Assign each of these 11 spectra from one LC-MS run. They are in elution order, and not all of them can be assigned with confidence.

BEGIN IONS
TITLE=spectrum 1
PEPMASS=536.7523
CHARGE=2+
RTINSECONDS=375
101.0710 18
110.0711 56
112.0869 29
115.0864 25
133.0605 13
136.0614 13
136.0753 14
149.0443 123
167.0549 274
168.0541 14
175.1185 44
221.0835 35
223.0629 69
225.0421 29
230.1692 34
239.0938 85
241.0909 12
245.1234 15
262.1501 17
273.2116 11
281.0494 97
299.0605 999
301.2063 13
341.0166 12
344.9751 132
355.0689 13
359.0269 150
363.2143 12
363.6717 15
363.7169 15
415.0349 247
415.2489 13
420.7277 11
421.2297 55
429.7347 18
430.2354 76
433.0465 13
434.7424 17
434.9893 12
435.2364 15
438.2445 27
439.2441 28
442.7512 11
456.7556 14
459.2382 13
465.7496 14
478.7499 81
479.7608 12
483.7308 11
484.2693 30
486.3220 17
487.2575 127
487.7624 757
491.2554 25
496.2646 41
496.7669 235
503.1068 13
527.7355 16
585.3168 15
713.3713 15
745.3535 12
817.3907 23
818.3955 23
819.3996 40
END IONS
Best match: [TMT6plex]-ANS[Phospho]TQSR (prob. 98%)
Fragment assignments: 101.0710 (imm(Q)), 112.0869 (imm(R-NH3)), 175.1185 (y1), 230.1692 (intact tag), 245.1234 (y2-NH3), 262.1501 (y2), 273.2116 (a1), 301.2063 (b1), 415.2489 (b2), 484.2693 (b3-H3PO4), 487.7624 (prec-H3PO4++), 491.2554 (y4), 585.3168 (b4-H3PO4), 713.3713 (b5-H3PO4)

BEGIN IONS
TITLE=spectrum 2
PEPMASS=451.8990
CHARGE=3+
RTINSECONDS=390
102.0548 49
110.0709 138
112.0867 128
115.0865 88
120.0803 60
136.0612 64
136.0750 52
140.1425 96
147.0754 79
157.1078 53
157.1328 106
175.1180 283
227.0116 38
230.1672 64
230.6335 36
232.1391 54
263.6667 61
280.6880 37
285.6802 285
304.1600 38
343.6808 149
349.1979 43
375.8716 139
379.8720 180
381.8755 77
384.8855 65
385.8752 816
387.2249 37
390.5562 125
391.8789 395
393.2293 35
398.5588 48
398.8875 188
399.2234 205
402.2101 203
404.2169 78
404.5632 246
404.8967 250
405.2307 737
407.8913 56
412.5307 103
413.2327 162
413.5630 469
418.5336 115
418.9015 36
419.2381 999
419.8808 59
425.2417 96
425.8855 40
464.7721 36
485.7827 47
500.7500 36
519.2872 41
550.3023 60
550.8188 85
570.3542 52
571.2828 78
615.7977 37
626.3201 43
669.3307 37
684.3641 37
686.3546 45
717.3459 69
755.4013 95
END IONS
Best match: [TMT6plex]-RTT[Phospho]PERER (prob. 80%); alternatively [TMT6plex]-RT[Phospho]TPERER (prob. 15%)
Fragment assignments (first sequence): 102.0548 (imm(E)), 112.0867 (imm(R-NH3)), 157.1078 (y1-H2O), 175.1180 (y1), 230.1672 (intact tag), 230.6335 (y3++), 285.6802 (b3-H3PO4++), 304.1600 (y2), 343.6808 (y5++), 419.2381 (prec-H3PO4+++), 570.3542 (b3-H3PO4), 669.3307 (y5-NH3), 686.3546 (y5)

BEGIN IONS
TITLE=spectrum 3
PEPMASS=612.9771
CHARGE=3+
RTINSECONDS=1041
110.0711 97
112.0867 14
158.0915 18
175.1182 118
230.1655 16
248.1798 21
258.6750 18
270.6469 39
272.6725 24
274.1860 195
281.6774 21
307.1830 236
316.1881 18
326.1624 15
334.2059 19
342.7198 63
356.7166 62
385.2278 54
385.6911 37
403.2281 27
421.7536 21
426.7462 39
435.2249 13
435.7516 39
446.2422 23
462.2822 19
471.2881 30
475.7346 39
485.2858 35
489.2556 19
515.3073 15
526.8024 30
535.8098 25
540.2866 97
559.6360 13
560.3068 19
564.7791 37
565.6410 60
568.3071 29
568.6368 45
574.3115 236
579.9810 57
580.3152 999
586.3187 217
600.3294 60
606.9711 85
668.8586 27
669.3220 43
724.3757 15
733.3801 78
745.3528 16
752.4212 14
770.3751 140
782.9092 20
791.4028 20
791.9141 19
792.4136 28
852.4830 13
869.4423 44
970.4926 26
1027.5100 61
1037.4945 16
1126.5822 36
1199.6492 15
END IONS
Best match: [TMT6plex]-RTGS[Phospho]VGTVTEHEVR (prob. 95%)
Fragment assignments: 110.0711 (imm(H)), 112.0867 (imm(R-NH3)), 158.0915 (y1-NH3), 175.1182 (y1), 270.6469 (y4++), 272.6725 (b3++), 274.1860 (y2), 307.1830 (b4-H3PO4++), 326.1624 (y5-H2O++), 356.7166 (b5-H3PO4++), 385.2278 (b6-H3PO4++), 385.6911 (y6++), 403.2281 (y3), 435.2249 (y7++), 435.7516 (b7-H3PO4++), 475.7346 (b7-H2O++), 485.2858 (b8-H3PO4++), 535.8098 (b9-H3PO4++), 540.2866 (y4), 580.3152 (prec-H3PO4+++), 600.3294 (b10-H3PO4++), 606.9711 (prec-H2O+++), 668.8586 (b11-H3PO4++), 669.3220 (y5), 733.3801 (b12-H3PO4++), 770.3751 (y6), 782.9092 (b13-H3PO4++), 869.4423 (y7), 970.4926 (y8), 1027.5100 (y9), 1126.5822 (y10), 1199.6492 (b10-H3PO4)

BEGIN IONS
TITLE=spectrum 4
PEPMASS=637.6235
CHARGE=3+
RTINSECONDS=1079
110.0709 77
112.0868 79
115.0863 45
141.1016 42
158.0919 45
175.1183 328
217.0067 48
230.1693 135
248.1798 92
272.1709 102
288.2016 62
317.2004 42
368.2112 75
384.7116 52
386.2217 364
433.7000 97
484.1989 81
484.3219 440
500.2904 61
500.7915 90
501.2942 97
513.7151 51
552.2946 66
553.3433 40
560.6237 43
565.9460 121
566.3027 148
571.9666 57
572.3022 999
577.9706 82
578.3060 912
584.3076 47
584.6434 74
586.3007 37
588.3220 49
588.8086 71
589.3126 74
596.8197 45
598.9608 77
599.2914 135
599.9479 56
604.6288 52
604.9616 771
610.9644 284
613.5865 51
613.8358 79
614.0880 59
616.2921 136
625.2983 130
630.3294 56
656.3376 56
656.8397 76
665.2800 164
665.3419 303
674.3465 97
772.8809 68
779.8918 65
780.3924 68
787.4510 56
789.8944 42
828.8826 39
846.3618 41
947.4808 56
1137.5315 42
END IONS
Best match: [TMT6plex]-SS[Phospho]PERC[Carbamidomethyl]PHS[Phospho]PVLR (prob. 98%)
Fragment assignments: 110.0709 (imm(H)), 112.0868 (imm(R-NH3)), 158.0919 (y1-NH3), 175.1183 (y1), 230.1693 (intact tag), 288.2016 (y2), 317.2004 (b1), 384.7116 (b5-H3PO4++), 386.2217 (b2-H3PO4), 433.7000 (b5++), 484.1989 (b2), 484.3219 (y4), 513.7151 (b6++), 552.2946 (y9-H3PO4++), 553.3433 (y5-H3PO4), 604.9616 (prec-H3PO4+++), 665.2800 (b9-H3PO4++), 665.3419 (y11-H3PO4++), 787.4510 (y7-H3PO4), 947.4808 (y8-H3PO4)

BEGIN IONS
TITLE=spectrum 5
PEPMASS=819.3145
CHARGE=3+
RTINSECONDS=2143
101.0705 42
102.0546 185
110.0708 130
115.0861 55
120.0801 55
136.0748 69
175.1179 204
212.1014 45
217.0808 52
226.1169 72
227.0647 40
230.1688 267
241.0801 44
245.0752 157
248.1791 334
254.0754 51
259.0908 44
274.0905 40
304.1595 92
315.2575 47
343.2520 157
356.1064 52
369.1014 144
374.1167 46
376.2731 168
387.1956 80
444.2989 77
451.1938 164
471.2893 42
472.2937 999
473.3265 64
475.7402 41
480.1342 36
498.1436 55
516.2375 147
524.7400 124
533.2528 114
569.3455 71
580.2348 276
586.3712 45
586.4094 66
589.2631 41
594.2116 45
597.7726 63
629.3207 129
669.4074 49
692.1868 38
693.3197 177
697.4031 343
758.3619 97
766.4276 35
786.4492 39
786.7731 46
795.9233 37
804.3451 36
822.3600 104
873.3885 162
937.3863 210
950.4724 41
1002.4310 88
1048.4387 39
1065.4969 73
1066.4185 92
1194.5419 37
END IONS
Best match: [TMT6plex]-LEPQS[Phospho]S[Phospho]DDEEDELEM[Oxidation]ER (prob. 99%)
Fragment assignments: 101.0705 (imm(Q)), 102.0546 (imm(E)), 175.1179 (y1), 217.0808 (internal-DE-CO), 226.1169 (internal-PQ), 227.0647 (internal-DE-H2O), 230.1688 (intact tag), 241.0801 (internal-EE-H2O), 245.0752 (internal-DE), 259.0908 (internal-EE), 304.1595 (y2), 315.2575 (a1), 343.2520 (b1), 356.1064 (internal-DEE-H2O), 374.1167 (internal-DEE), 387.1956 (y3-CH4SO), 444.2989 (a2), 451.1938 (y3), 472.2937 (b2), 516.2375 (y4-CH4SO), 569.3455 (b3), 580.2348 (y4), 629.3207 (y5-CH4SO), 669.4074 (a4), 693.3197 (y5), 697.4031 (b4), 758.3619 (y6-CH4SO), 766.4276 (b5-H3PO4), 804.3451 (y6-H2O), 822.3600 (y6), 873.3885 (y7-CH4SO), 937.3863 (y7), 1002.4310 (y8-CH4SO), 1048.4387 (b7-H3PO4), 1066.4185 (y8)

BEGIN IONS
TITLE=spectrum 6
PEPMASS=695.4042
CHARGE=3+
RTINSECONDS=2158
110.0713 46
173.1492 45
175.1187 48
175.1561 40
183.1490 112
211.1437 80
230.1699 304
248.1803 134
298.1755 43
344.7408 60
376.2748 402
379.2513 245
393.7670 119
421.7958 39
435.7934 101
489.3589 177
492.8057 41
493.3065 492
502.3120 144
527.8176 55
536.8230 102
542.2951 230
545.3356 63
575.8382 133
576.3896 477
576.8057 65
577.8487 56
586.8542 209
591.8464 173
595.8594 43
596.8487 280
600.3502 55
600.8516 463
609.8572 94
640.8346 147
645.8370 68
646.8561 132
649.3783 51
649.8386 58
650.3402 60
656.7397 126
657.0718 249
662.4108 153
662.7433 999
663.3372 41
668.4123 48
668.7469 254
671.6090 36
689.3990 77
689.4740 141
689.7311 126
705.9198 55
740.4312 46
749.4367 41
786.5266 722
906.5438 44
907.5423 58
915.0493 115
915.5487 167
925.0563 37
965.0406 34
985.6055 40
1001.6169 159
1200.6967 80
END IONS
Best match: [TMT6plex]-TK[TMT6plex]S[Phospho]LDSQPLSIK[TMT6plex] (prob. 85%); alternatively [TMT6plex]-T[Phospho]K[TMT6plex]SLDSQPLSIK[TMT6plex] (prob. 10%)
Fragment assignments (first sequence): 183.1490 (internal-PL-CO), 211.1437 (internal-PL), 230.1699 (intact tag), 298.1755 (internal-PLS), 344.7408 (b2++), 376.2748 (y1), 379.2513 (b3-H3PO4++), 393.7670 (y5++), 435.7934 (b4-H3PO4++), 489.3589 (y2), 493.3065 (b5-H3PO4++), 536.8230 (b6-H3PO4++), 542.2951 (b5++), 576.3896 (y3), 576.8057 (b6-H2O++), 600.8516 (b7-H3PO4++), 640.8346 (b7-H2O++), 649.3783 (b8-H3PO4++), 649.8386 (b7++), 650.3402 (b7++ M+1), 662.7433 (prec-H3PO4+++), 689.3990 (prec-H2O+++), 689.4740 (y4), 689.7311 (prec-NH3+++), 705.9198 (b9-H3PO4++), 749.4367 (b10-H3PO4++), 786.5266 (y5), 985.6055 (b5-H3PO4), 1001.6169 (y7), 1200.6967 (b7-H3PO4)

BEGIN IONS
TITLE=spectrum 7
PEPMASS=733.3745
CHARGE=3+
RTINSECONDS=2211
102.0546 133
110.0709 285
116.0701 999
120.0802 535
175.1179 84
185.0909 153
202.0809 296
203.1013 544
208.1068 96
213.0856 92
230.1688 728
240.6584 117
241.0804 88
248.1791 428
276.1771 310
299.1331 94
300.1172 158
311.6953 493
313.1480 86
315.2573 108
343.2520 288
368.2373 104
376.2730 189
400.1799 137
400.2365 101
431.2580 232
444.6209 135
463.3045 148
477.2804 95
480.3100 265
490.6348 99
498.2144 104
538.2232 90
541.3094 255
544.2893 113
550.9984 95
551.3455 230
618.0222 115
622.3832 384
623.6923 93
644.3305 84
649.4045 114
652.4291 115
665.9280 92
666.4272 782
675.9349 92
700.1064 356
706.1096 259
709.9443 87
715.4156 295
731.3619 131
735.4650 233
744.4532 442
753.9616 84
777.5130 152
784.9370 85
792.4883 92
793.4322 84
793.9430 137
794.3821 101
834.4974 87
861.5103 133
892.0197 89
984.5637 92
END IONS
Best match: [TMT6plex]-IHAALGS[Phospho]LK[TMT6plex]SS[Phospho]PTNSP (prob. 90%)
Fragment assignments: 110.0709 (imm(H)), 116.0701 (y1), 185.0909 (y2-H2O), 202.0809 (internal-NS), 203.1013 (y2), 230.1688 (intact tag), 240.6584 (b2++), 276.1771 (b3++), 299.1331 (y3-H2O), 300.1172 (y3-NH3), 311.6953 (b4++), 313.1480 (internal-PTN), 315.2573 (a1), 343.2520 (b1), 368.2373 (b5++), 400.1799 (y4-H2O), 431.2580 (b7-H3PO4++), 480.3100 (b2), 498.2144 (y5-NH3), 551.3455 (b3), 622.3832 (b4), 666.4272 (b9-H3PO4++), 709.9443 (b10-H3PO4++), 715.4156 (b9++), 735.4650 (b5), 792.4883 (b6), 861.5103 (b7-H3PO4)

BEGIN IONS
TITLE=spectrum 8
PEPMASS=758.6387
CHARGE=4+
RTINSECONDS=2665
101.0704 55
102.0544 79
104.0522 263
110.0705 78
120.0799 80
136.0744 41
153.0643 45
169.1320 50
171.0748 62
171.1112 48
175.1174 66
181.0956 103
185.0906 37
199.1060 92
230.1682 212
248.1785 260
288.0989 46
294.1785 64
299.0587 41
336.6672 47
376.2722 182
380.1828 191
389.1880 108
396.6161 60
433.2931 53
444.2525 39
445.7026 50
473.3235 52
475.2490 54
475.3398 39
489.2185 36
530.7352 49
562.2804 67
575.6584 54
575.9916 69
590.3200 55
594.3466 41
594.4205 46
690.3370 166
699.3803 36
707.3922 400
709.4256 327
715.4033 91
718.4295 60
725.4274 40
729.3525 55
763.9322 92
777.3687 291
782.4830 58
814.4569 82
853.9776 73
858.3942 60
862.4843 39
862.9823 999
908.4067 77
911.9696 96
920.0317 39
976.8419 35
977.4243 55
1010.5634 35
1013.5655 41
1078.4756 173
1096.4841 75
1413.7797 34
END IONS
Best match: [TMT6plex]-NMSQSMSTLPTLPEK[TMT6plex]DSAIS[Phospho]LSR (prob. 45%); alternatively [TMT6plex]-NMSQSMSTLPTLPEK[TMT6plex]DSAISLS[Phospho]R (prob. 40%); alternatively [TMT6plex]-NMSQSMSTLPTLPEK[TMT6plex]DS[Phospho]AISLSR (prob. 10%)
Fragment assignments (first sequence): 101.0704 (imm(Q)), 102.0544 (imm(E)), 104.0522 (imm(M)), 171.1112 (internal-PT-CO), 175.1174 (y1), 181.0956 (internal-PT-H2O), 199.1060 (internal-PT), 230.1682 (intact tag), 444.2525 (y4-H3PO4), 475.2490 (b2), 562.2804 (b3), 594.3466 (y9-H3PO4++), 690.3370 (b4), 699.3803 (internal-PEK[TMT6plex]D), 707.3922 (y11-H3PO4++), 715.4033 (y7-H3PO4), 763.9322 (y12-H3PO4++), 777.3687 (b5), 814.4569 (y13-H3PO4++), 862.9823 (y14-H3PO4++), 908.4067 (b6), 911.9696 (y14++), 977.4243 (b7-H2O), 1013.5655 (y17-H3PO4++), 1078.4756 (b8-H2O), 1096.4841 (b8), 1413.7797 (y11-H3PO4)

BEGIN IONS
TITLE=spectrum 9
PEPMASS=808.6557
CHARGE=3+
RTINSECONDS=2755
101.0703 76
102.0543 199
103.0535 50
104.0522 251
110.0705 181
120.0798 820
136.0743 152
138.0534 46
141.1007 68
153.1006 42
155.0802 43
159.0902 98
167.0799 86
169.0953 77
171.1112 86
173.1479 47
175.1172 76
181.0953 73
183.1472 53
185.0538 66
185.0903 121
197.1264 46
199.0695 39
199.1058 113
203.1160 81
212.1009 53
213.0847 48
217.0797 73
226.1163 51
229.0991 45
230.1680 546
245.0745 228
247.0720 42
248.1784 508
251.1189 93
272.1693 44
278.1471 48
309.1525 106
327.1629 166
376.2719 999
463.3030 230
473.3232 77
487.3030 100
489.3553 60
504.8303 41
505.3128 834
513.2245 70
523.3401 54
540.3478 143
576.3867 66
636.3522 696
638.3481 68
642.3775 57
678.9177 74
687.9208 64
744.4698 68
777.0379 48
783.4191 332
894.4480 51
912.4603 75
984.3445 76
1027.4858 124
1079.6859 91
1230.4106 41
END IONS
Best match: [Acetyl]-AAPTQGEDS[Phospho]DDGMDEFMEK[TMT6plex] (prob. 65%); alternatively [Acetyl]-AAPT[Phospho]QGEDSDDGMDEFMEK[TMT6plex] (prob. 25%)
Fragment assignments (first sequence): 101.0703 (imm(Q)), 102.0543 (imm(E)), 104.0522 (imm(M)), 120.0798 (imm(F)), 141.1007 (internal-AP-CO), 167.0799 (b2-H2O), 169.0953 (internal-AP), 171.1112 (internal-PT-CO), 181.0953 (internal-PT-H2O), 185.0903 (b2), 199.1058 (internal-PT), 217.0797 (internal-ED-CO), 230.1680 (intact tag), 245.0745 (internal-ED), 247.0720 (internal-MD), 309.1525 (internal-PTQ-H2O), 327.1629 (internal-PTQ), 376.2719 (y1), 487.3030 (y2-H2O), 505.3128 (y2), 513.2245 (internal-PTQGE), 636.3522 (y3), 783.4191 (y4), 894.4480 (y5-H2O), 912.4603 (y5), 1027.4858 (y6)

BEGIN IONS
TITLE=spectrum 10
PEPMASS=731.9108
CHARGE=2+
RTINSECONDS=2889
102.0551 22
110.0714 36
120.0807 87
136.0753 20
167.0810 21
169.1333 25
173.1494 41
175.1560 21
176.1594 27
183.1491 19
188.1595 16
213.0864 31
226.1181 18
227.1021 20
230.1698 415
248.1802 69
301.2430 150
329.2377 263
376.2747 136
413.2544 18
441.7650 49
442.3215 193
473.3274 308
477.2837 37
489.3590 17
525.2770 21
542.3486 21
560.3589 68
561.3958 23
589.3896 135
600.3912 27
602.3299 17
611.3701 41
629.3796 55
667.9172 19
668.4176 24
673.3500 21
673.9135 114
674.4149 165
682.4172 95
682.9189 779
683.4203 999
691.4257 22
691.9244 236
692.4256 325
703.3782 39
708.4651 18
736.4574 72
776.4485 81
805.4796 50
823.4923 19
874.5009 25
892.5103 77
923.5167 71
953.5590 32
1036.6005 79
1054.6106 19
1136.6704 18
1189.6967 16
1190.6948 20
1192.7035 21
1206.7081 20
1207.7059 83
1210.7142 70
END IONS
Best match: [TMT6plex]-VLFFS[Phospho]SPK[TMT6plex] (prob. 70%); alternatively [TMT6plex]-VLFFSS[Phospho]PK[TMT6plex] (prob. 25%)
Fragment assignments (first sequence): 120.0807 (imm(F)), 230.1698 (intact tag), 301.2430 (a1), 329.2377 (b1), 376.2747 (y1), 442.3215 (b2), 473.3274 (y2), 542.3486 (y3-H2O), 560.3589 (y3), 561.3958 (a3), 589.3896 (b3), 629.3796 (y4-H3PO4), 682.9189 (prec-H3PO4++), 683.4203 (prec-H3PO4++ M+1), 708.4651 (a4), 736.4574 (b4), 776.4485 (y5-H3PO4), 805.4796 (b5-H3PO4), 892.5103 (b6-H3PO4), 923.5167 (y6-H3PO4), 1036.6005 (y7-H3PO4)

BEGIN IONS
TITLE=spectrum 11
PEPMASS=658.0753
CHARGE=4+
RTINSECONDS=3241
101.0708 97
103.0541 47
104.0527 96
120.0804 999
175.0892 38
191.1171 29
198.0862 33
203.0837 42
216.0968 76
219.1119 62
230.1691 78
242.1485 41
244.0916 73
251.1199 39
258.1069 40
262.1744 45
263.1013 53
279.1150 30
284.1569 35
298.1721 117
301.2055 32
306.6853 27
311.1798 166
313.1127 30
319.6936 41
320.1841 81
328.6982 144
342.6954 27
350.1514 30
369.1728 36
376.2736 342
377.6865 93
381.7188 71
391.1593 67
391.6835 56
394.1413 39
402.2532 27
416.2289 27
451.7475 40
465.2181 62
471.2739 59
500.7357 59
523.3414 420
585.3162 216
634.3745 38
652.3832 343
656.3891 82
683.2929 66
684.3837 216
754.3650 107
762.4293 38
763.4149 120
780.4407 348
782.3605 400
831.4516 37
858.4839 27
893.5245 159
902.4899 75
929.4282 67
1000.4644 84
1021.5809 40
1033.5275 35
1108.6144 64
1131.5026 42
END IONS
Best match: [TMT6plex]-ATS[Phospho]NVFAMFDQSQIQEFK[TMT6plex] (prob. 95%)
Fragment assignments: 101.0708 (imm(Q)), 104.0527 (imm(M)), 120.0804 (imm(F)), 175.0892 (internal-AM-CO), 191.1171 (internal-FA-CO), 198.0862 (internal-QS-H2O), 203.0837 (internal-AM), 216.0968 (internal-QS), 219.1119 (internal-FA), 230.1691 (intact tag), 242.1485 (internal-QI), 244.0916 (internal-DQ), 251.1199 (internal-MF-CO), 258.1069 (internal-QE), 262.1744 (y2++), 263.1013 (internal-FD), 279.1150 (internal-MF), 301.2055 (b1), 350.1514 (internal-FAM), 376.2736 (y1), 381.7188 (y4-H2O++), 391.1593 (internal-FDQ), 394.1413 (internal-MFD), 402.2532 (b2), 471.2739 (b3-H3PO4), 523.3414 (y2), 585.3162 (b4-H3PO4), 634.3745 (y3-H2O), 652.3832 (y3), 683.2929 (b4), 684.3837 (b5-H3PO4), 754.3650 (a5), 762.4293 (y4-H2O), 763.4149 (y4-NH3), 780.4407 (y4), 782.3605 (b5), 831.4516 (b6-H3PO4), 893.5245 (y5), 902.4899 (b7-H3PO4), 929.4282 (b6), 1000.4644 (b7), 1021.5809 (y6), 1033.5275 (b8-H3PO4), 1108.6144 (y7), 1131.5026 (b8)

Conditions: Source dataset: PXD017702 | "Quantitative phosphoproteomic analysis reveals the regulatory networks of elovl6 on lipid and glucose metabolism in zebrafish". The sample analysed here came from Danio rerio. Conditions of this sample: material: liver; extract: IMAC phosphopeptide enrichment; tmt mix: wild type and elovl6 knockout livers. Digestion was done with trypsin. Acquisition details: instrument Q Exactive Plus, fragmentation HCD.